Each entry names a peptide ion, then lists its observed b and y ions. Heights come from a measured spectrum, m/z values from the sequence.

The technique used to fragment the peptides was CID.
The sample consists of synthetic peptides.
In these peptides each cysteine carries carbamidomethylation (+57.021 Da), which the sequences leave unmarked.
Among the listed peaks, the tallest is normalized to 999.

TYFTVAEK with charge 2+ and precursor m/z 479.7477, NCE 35
265.118=290 b2
347.193=30 y3
412.187=40 b3
446.261=10 y4
547.309=80 y5
694.377=999 y6

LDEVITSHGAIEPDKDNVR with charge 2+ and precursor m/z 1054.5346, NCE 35
358.161=40 b3
388.230=290 y3
457.229=80 b4
503.257=100 y4
512.259=20 b10²⁺
568.801=50 b11²⁺
570.313=60 b5
578.801=10 y10²⁺
607.312=40 y11²⁺
631.352=839 y5
633.322=40 b12²⁺
671.361=40 b6
675.842=70 y12²⁺
681.849=20 b13²⁺
719.358=190 y13²⁺
739.362=30 b14²⁺
746.379=60 y6
758.393=20 b7
769.882=280 y14²⁺
826.424=270 y15²⁺
843.432=969 y7
860.923=30 b16²⁺
875.958=250 y16²⁺
895.452=190 b8
940.479=999 y17²⁺
952.473=180 b9
967.479=20 b18²⁺
972.474=529 y8
997.993=40 y18²⁺
1023.511=500 b10
1085.559=260 y9
1136.595=410 b11
1156.596=240 y10
1213.617=859 y11
1265.637=709 b12
1350.676=340 y12
1362.690=20 b13
1437.708=260 y13
1477.717=400 b14
1538.756=260 y14
1605.812=40 b15
1651.840=70 y15
1720.839=150 b16
1933.950=60 b18

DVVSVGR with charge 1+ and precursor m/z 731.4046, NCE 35
215.103=20 b2
314.171=60 b3
331.209=20 y3
401.203=90 b4
418.241=30 y4
500.271=30 b5
517.309=40 y5
616.378=999 y6

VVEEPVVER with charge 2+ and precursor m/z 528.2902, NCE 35
175.119=30 y1
199.144=300 b2
300.179=110 y5²⁺
304.162=90 y2
328.187=100 b3
403.230=60 y3
429.222=120 y7²⁺
457.229=300 b4
478.756=90 y8²⁺
502.298=20 y4
554.282=10 b5
599.351=659 y5
653.350=20 b6
728.394=260 y6
752.419=20 b7
857.436=999 y7
881.461=20 b8
956.505=20 y8

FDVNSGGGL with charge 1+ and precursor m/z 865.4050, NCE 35
263.103=63 b2
303.166=38 y4
362.171=89 b3
390.198=266 y5
476.214=430 b4
504.241=835 y6
563.246=645 b5
603.310=999 y7
620.267=569 b6
677.289=557 b7
718.337=63 y8
734.310=822 b8

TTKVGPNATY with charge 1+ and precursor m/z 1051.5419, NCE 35
331.198=20 b3
430.266=170 b4
487.287=130 b5
565.262=500 y5
584.340=30 b6
622.283=999 y6
698.383=170 b7
721.352=769 y7
769.420=370 b8
849.446=949 y8
870.468=669 b9
950.494=70 y9

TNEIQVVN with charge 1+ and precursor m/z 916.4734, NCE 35
345.140=20 b3
458.225=30 b4
459.256=50 y4
572.340=20 y5
586.283=90 b5
685.352=509 b6
701.383=10 y6
784.420=999 b7

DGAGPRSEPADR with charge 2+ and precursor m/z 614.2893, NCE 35
175.119=30 y1
458.236=180 y4
464.236=10 y8²⁺
492.746=30 y9²⁺
527.233=20 b11²⁺
528.265=20 y10²⁺
554.268=10 b6
556.776=999 y11²⁺
587.278=30 y5
674.310=20 y6
770.343=150 b8
938.433=50 b10
1053.460=190 b11

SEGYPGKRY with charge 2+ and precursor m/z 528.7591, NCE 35
182.081=20 y1
217.082=140 b2
274.103=200 b3
310.679=190 y5²⁺
338.182=30 y2
392.211=60 y6²⁺
420.722=480 y7²⁺
437.167=90 b4
438.222=130 b8²⁺
466.277=20 y3
485.243=60 y8²⁺
523.299=50 y4
620.352=999 y5
783.415=20 y6
840.436=160 y7
875.437=10 b8

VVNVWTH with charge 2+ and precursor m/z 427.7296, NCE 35
156.077=10 y1
199.144=300 b2
257.124=30 y2
313.187=90 b3
328.661=30 y5²⁺
378.195=20 y6²⁺
412.255=110 b4
443.204=180 y3
542.272=110 y4
598.335=20 b5
656.315=999 y5
755.383=30 y6

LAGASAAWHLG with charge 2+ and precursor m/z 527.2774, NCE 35
185.128=240 b2
189.123=50 y2
242.150=180 b3
313.187=260 b4
326.182=270 y3
371.188=40 y7²⁺
400.219=130 b5
406.706=30 y8²⁺
433.219=150 b9²⁺
435.217=110 y9²⁺
470.735=130 y10²⁺
471.256=310 b6
489.761=450 b10²⁺
512.262=490 y4
542.293=120 b7
583.299=569 y5
654.336=440 y6
728.373=150 b8
741.368=919 y7
812.405=110 y8
865.432=210 b9
869.426=999 y9
940.464=120 y10

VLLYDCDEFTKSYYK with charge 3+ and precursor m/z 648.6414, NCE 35
213.160=50 b2
326.244=20 b3
670.795=30 y10²⁺
728.308=110 y11²⁺
809.840=290 y12²⁺
866.382=999 y13²⁺
922.924=50 y14²⁺

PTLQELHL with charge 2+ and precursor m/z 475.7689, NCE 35
199.108=190 b2
269.161=180 y2
312.192=40 b3
320.177=10 y5²⁺
376.719=30 y6²⁺
382.245=260 y3
410.222=999 b7²⁺
427.243=40 y7²⁺
440.250=110 b4
511.287=150 y4
569.293=160 b5
639.346=220 y5
682.377=180 b6
752.430=619 y6
819.436=100 b7
853.478=230 y7